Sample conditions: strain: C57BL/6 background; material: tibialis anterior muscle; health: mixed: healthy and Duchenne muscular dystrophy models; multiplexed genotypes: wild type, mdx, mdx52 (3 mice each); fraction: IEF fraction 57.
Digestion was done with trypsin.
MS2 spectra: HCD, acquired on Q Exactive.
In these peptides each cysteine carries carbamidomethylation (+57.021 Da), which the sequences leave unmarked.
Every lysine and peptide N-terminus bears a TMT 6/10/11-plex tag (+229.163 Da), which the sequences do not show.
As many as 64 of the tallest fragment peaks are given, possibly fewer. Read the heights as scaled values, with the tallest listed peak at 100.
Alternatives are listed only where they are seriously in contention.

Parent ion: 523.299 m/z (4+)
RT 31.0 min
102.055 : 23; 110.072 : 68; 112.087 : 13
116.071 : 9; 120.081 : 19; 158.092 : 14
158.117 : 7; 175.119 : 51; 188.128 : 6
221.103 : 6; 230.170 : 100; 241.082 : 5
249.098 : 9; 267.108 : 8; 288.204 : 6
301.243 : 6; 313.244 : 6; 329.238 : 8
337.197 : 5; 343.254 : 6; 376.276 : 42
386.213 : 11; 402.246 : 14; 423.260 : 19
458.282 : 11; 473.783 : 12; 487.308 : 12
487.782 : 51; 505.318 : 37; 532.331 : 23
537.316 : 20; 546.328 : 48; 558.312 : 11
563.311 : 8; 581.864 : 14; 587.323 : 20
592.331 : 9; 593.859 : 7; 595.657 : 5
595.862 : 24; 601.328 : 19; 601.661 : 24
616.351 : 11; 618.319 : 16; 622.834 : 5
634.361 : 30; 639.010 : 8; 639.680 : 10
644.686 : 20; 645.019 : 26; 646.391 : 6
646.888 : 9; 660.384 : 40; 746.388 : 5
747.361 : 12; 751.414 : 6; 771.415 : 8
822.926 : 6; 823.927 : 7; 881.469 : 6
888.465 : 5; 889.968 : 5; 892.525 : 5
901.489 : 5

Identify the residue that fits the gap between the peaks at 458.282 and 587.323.
Difference 129.041, in line with glutamate (E) (residue mass 129.043).

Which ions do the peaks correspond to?
376.28 = y1 +K, 505.32 = y2 +E, 634.36 = y3 +E, 771.42 = y4 +H, 386.21 = y4^2, 881.47 = y10^2, 329.24 = b1 +V, 458.28 = b2 +E, 587.32 = b3 +E, 546.33 = b5^2 +FK, 595.86 = b6^2 +V, 660.38 = b7^2 +E, 487.31 = y2-H2O, 616.35 = y3-H2O, 301.24 = a1, 102.06 = imm. E, 110.07 = imm. H, 120.08 = imm. F, 230.17 = tag ion

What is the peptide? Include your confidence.
VEEFKVEHEEK (almost certain, 99%)